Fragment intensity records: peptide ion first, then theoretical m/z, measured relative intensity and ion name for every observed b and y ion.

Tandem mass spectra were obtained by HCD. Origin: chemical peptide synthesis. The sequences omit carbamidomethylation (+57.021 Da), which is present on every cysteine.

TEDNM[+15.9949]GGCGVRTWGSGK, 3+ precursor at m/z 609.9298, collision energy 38
147.113=44 "y1",
204.134=63 "y2",
231.098=68 "b2",
291.166=40 "y3",
346.124=18 "b3",
348.188=57 "y4",
396.212=3 "y7²⁺",
445.746=3 "y8²⁺",
460.167=4 "b4",
474.257=18 "y9²⁺",
534.267=22 "y5",
554.272=18 "y10²⁺",
582.783=31 "y11²⁺",
611.293=100 "y12²⁺",
635.315=24 "y6",
684.811=19 "y13²⁺",
741.832=12 "y14²⁺",
791.416=28 "y7",
799.346=10 "y15²⁺",
890.484=7 "y8",
947.506=36 "y9",
1107.536=21 "y10",
1164.558=20 "y11",
1221.579=52 "y12"

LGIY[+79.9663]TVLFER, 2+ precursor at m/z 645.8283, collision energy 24
171.113=7 "b2",
175.119=11 "y1",
284.197=11 "b3",
304.162=18 "y2",
451.230=51 "y3",
527.227=22 "b4",
560.776=100 "y8²⁺",
564.314=40 "y4",
589.286=80 "y9²⁺",
628.274=4 "b5",
663.382=18 "y5",
727.343=18 "b6",
764.430=29 "y6",
840.427=15 "b7",
987.495=7 "b8",
1007.460=66 "y7",
1116.538=5 "b9",
1120.544=5 "y8",
1177.565=12 "y9"

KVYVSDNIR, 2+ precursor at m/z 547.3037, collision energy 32
175.119=3 "y1",
228.171=7 "b2",
391.234=3 "b3",
402.246=10 "y3",
490.302=2 "b4",
517.273=2 "y4",
604.305=24 "y5",
703.373=24 "y6",
866.437=100 "y7",
965.505=37 "y8"

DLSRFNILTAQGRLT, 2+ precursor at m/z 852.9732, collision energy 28
229.118=3 "b2",
233.150=1 "y2",
316.150=1 "b3",
446.272=3 "y4",
472.251=5 "b4",
574.331=2 "y5",
645.368=3 "y6",
733.363=2 "b6",
736.902=22 "b13²⁺",
738.918=3 "y13²⁺",
746.416=7 "y7",
793.444=12 "b14²⁺",
795.460=100 "y14²⁺",
846.447=2 "b7",
859.500=8 "y8",
959.531=5 "b8",
972.584=2 "y9",
1060.579=3 "b9",
1086.627=3 "y10",
1131.616=3 "b10",
1233.695=6 "y11",
1259.674=3 "b11"

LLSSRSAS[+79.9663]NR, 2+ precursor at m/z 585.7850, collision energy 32
175.119=85 "y1",
227.175=62 "b2",
289.162=100 "y2",
314.207=8 "b3",
472.701=7 "y8²⁺",
557.341=38 "b5",
614.229=5 "y5",
644.373=11 "b6",
715.410=22 "b7",
944.395=17 "y8"

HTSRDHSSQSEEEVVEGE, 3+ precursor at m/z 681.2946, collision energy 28
148.060=23 "y1",
205.082=26 "y2",
239.114=2 "b2",
334.124=11 "y3",
433.193=5 "y4",
518.731=2 "b9²⁺",
562.247=2 "b10²⁺",
597.274=2 "b5",
626.769=6 "b11²⁺",
691.290=13 "b12²⁺",
734.333=2 "b6",
755.811=100 "b13²⁺",
805.346=99 "b14²⁺",
854.880=38 "b15²⁺",
919.389=29 "y8",
947.912=8 "b17²⁺",
1036.455=2 "b9"

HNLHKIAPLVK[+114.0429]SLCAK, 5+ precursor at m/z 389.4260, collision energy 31
147.113=30 "y1",
218.150=24 "y2",
251.630=10 "b4²⁺",
252.109=21 "b2",
304.512=55 "b8³⁺",
315.677=16 "b5²⁺",
342.207=7 "b9³⁺",
365.193=18 "b3",
372.219=13 "b6²⁺",
378.181=52 "y3",
407.738=51 "b7²⁺",
410.721=28 "y6²⁺",
456.264=19 "b8²⁺",
460.255=25 "y7²⁺",
491.265=24 "y4",
502.252=14 "b4",
512.806=48 "b9²⁺",
562.340=7 "b10²⁺",
578.297=100 "y5",
630.347=7 "b5",
743.431=5 "b6",
814.468=6 "b7",
820.435=19 "y6"

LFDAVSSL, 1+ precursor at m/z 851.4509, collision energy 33
132.102=1 "y1",
219.134=6 "y2",
261.160=21 "b2",
306.166=6 "y3",
376.187=100 "b3",
447.224=53 "b4",
546.292=7 "b5",
633.324=3 "b6",
720.356=1 "b7"

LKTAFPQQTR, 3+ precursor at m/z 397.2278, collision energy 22
175.119=3 "y1",
202.616=2 "y3²⁺",
242.186=7 "b2",
276.167=13 "y2",
281.173=7 "b5²⁺",
315.172=100 "y5²⁺",
329.700=6 "b6²⁺",
388.706=19 "y6²⁺",
393.729=7 "b7²⁺",
404.225=57 "y3",
414.271=5 "b4",
474.749=3 "y8²⁺",
532.284=26 "y4",
538.796=18 "y9²⁺",
561.340=35 "b5",
629.337=31 "y5",
658.392=4 "b6",
776.405=2 "y6",
786.451=2 "b7"

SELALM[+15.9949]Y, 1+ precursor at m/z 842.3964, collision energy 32
217.082=48 "b2",
329.117=82 "y2",
330.166=100 "b3",
401.203=84 "b4",
442.201=28 "y3",
513.238=5 "y4",
514.287=17 "b5",
626.322=3 "y5",
661.323=5 "b6"

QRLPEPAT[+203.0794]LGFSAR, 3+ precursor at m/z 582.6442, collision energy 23
246.156=4 "y2",
312.677=3 "b5²⁺",
325.685=5 "y6²⁺",
333.188=3 "y3",
361.203=15 "b6²⁺",
396.722=25 "b7²⁺",
480.257=19 "y4",
537.278=100 "y5",
561.793=4 "y9²⁺",
624.346=44 "b5",
650.362=31 "y6",
792.436=17 "b7",
954.489=3 "y7"

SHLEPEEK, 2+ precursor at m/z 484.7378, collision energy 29
147.113=15 "y1",
225.098=100 "b2",
276.155=25 "y2",
338.182=28 "b3",
405.198=1 "y3",
441.222=32 "y7²⁺",
467.225=36 "b4",
502.251=52 "y4",
631.293=16 "y5",
693.320=16 "b6",
744.377=69 "y6",
822.363=8 "b7"